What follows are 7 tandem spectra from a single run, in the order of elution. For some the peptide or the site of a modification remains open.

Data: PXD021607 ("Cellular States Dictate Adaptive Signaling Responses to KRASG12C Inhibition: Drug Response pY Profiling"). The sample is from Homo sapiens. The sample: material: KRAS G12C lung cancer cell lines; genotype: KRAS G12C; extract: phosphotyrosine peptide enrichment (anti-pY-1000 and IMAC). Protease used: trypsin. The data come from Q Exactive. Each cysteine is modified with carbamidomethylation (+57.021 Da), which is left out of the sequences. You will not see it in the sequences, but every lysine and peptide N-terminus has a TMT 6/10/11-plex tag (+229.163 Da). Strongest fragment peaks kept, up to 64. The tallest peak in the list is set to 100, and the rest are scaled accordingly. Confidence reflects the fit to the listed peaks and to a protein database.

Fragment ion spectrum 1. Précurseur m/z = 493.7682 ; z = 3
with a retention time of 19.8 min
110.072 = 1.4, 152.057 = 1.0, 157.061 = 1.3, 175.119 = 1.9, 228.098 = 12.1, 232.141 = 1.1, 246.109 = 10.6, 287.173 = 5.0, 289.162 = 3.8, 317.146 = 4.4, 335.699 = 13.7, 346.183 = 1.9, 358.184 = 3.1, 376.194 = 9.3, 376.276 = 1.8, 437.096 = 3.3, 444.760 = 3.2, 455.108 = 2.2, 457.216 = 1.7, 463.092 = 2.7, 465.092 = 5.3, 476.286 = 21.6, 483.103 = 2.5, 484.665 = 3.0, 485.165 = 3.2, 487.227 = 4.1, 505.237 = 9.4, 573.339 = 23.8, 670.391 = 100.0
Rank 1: unidentified

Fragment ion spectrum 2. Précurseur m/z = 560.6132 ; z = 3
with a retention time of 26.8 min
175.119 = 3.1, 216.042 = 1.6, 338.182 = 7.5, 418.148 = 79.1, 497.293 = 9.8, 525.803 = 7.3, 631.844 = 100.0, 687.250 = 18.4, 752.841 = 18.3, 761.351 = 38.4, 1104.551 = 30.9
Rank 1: YKNEGPDY[+79.9663]R
Confidence: medium
Alternative assignments: none
Assignments: y1 = 175.12 | immonium Y(ph) = 216.04 | y2 = 418.15 | b4²⁺ = 497.29 | b5²⁺ = 525.80 | b7²⁺ = 631.84 | y5 = 687.25

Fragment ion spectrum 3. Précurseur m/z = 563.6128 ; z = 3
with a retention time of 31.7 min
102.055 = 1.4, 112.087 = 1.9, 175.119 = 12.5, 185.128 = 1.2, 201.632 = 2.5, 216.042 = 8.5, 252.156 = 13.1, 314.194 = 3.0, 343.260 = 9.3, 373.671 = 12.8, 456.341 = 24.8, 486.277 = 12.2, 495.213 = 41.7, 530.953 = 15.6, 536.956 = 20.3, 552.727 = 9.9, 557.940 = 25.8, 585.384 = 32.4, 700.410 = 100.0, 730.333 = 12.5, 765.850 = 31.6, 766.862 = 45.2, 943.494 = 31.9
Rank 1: none found

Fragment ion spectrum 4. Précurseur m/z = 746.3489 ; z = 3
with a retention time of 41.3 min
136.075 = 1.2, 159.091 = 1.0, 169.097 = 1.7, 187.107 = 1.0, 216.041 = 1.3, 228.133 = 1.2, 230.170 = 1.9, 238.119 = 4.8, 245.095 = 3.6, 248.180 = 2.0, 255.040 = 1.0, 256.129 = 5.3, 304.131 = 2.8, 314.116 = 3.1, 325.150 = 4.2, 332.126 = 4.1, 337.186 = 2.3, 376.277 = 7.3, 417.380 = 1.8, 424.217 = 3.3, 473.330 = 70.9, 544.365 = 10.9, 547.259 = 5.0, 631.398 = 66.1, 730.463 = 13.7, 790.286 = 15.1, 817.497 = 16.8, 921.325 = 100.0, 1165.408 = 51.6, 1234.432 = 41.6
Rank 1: SDDY[+79.9663]MPM[+15.9949]SPASVSAPK
Confidence: fairly high
Alternative assignments: none
Theoretical neutral mass: 2236.0199 Da | Error: +2.2 ppm | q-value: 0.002 | Protein match: Insulin receptor substrate 2 (IRS2, Q9Y4H2) | Taxon: Homo sapiens
Assignments: immonium Y = 136.08 | internal-PA = 169.10 | internal-SV = 187.11 | immonium Y(ph) = 216.04 | tag ion = 230.17 | internal-SPA-H2O = 238.12 | internal-PM[+15.9949] = 245.10 | internal-SPA = 256.13 | internal-PM[+15.9949]S-H2O = 314.12 | internal-PM[+15.9949]S = 332.13 | y1 = 376.28 | y2 = 473.33 | y3 = 544.37 | b3 = 547.26 | y4 = 631.40 | y5 = 730.46 | b4 = 790.29 | y6 = 817.50 | b5 = 921.33 | b7 = 1165.41 | b8-H2O = 1234.43

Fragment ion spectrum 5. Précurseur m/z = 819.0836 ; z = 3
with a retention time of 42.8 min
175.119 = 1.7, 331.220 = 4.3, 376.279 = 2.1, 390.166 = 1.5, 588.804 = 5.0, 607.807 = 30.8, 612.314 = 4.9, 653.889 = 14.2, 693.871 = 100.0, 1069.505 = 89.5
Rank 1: TPYEAYDPIGKY[+79.9663]ATATR
Confidence: fairly high
Alternative assignments: none
Theoretical neutral mass: 2454.2238 Da | Error: +2.1 ppm | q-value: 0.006 | Protein match: Kin of IRRE-like protein 1 (KIRREL1, Q96J84) | Taxon: Homo sapiens
Assignments: y1 = 175.12 | b1 = 331.22 | internal-PYE = 390.17 | y8²⁺ = 588.80 | y10²⁺ = 693.87 | b7 = 1069.51

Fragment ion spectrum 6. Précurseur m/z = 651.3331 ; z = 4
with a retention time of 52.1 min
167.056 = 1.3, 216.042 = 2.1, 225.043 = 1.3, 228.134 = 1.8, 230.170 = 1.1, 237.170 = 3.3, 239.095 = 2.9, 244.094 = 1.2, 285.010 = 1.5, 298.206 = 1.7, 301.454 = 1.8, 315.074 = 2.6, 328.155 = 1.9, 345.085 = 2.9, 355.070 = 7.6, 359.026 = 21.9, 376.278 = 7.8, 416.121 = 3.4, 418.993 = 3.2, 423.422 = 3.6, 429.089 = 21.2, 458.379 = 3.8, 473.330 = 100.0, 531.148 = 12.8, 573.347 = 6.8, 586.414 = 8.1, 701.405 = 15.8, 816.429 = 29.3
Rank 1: EITQDTNDITY[+79.9663]ADLNLPK
Confidence: medium
Alternative assignments: EITQDTNDIT[+79.9663]YADLNLPK - very low; EITQDT[+79.9663]NDITYADLNLPK - very low
Localization is not certain.
Protein match: Tyrosine-protein phosphatase non-receptor type substrate 1 (SIRPA, P78324) | Taxon: Homo sapiens
Assignments for the first candidate: immonium Y(ph) = 216.04 | internal-LN = 228.13 | tag ion = 230.17 | y2²⁺ = 237.17 | internal-QD = 244.09 | internal-Y[+79.9663]A = 315.07 | internal-TY[+79.9663] = 345.09 | y1 = 376.28 | internal-TY[+79.9663]A = 416.12 | y2 = 473.33 | internal-TY[+79.9663]AD = 531.15 | b3 = 573.35 | y3 = 586.41 | b4 = 701.41 | b5 = 816.43

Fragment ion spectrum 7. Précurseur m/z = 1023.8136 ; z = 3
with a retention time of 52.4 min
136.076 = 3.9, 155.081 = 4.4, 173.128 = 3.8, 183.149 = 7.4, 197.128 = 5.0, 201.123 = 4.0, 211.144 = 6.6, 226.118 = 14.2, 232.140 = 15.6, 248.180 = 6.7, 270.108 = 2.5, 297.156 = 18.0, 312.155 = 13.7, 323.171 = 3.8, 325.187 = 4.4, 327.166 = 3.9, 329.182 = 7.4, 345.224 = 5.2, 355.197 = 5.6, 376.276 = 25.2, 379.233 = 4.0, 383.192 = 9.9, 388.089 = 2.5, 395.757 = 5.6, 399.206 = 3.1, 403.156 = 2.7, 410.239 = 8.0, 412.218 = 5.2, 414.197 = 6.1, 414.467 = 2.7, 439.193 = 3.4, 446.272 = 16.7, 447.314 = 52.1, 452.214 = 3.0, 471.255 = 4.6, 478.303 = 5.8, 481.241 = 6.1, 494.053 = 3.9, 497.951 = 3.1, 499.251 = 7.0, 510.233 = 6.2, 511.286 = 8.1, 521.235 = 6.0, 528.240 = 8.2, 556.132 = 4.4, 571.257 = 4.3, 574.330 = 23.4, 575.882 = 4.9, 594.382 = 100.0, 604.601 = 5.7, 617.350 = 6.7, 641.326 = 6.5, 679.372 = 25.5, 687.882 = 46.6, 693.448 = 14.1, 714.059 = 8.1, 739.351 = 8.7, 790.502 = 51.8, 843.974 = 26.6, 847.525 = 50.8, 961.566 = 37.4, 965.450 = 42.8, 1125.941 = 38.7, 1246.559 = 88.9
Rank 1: unidentified